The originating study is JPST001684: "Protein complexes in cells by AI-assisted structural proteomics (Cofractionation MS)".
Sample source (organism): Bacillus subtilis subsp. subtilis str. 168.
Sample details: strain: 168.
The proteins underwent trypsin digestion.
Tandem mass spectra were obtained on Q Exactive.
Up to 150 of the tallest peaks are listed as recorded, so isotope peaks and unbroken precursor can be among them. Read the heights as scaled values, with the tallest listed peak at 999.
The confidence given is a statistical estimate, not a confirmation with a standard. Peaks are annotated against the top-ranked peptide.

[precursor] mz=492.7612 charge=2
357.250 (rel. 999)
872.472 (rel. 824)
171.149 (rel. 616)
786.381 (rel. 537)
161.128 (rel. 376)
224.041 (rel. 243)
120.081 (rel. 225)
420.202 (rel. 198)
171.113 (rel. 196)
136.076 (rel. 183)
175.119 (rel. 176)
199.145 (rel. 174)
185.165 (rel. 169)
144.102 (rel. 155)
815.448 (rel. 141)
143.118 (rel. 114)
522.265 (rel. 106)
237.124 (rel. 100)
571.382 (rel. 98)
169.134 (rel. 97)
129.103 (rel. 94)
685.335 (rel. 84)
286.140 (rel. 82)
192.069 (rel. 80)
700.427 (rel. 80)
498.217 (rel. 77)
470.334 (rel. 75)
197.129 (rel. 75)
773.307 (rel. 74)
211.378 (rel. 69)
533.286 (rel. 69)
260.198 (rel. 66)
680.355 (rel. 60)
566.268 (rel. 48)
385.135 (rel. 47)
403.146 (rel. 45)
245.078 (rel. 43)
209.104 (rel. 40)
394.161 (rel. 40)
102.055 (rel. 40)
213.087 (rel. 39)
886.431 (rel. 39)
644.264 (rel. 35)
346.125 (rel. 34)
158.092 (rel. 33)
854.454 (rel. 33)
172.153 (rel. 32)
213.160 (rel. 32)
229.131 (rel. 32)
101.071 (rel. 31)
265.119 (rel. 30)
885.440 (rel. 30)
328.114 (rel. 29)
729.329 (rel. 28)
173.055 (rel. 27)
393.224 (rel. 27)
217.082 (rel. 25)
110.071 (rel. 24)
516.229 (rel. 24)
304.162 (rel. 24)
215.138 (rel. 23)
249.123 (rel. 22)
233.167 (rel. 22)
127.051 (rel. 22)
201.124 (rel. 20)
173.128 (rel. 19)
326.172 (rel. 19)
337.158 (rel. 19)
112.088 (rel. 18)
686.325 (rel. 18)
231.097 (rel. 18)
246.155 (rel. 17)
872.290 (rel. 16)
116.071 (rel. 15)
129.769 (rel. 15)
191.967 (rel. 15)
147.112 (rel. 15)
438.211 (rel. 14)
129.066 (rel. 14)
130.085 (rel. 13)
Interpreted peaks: no ion series assigned
Assignment: none found